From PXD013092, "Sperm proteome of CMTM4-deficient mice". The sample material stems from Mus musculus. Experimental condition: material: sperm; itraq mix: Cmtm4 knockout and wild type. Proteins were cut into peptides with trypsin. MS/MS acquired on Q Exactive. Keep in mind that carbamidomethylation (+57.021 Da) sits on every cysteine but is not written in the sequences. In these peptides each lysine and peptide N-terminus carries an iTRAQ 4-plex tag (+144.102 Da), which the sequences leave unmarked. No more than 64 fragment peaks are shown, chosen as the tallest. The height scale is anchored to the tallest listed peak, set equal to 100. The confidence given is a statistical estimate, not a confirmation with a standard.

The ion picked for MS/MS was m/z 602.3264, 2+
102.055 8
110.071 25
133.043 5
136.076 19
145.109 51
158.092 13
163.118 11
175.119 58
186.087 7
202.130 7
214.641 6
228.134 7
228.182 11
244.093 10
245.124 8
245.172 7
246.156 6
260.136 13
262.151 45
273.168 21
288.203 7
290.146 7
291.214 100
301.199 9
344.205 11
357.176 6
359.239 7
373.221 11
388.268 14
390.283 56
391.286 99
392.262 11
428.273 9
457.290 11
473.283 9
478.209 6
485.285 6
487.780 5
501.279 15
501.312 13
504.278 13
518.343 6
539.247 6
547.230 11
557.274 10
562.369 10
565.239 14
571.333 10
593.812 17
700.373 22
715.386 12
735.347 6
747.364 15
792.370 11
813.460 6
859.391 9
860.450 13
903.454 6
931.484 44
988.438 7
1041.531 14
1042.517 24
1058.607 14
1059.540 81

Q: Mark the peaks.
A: 175.119: y1; 262.151: y2; 504.278: y4; 747.364: y6; 860.450: y7; 931.484: y8; 273.168: b1; 344.205: b2; 457.290: b3; 571.333: b4; 700.373: b5; 813.460: b6; 158.092: y1-NH3; 245.124: y2-NH3; 245.172: a1; 593.812: parent-NH3^2; 357.176: internal-LNE; 102.055: imm. E; 145.109: intact tag

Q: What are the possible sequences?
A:
1) QALNEIESR: almost certain, 99%

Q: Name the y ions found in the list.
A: y1, y2, y4, y6, y7 and y8.

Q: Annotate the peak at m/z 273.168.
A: What appears at m/z 273.168 is b1, namely the first residue (Q), charge 1+.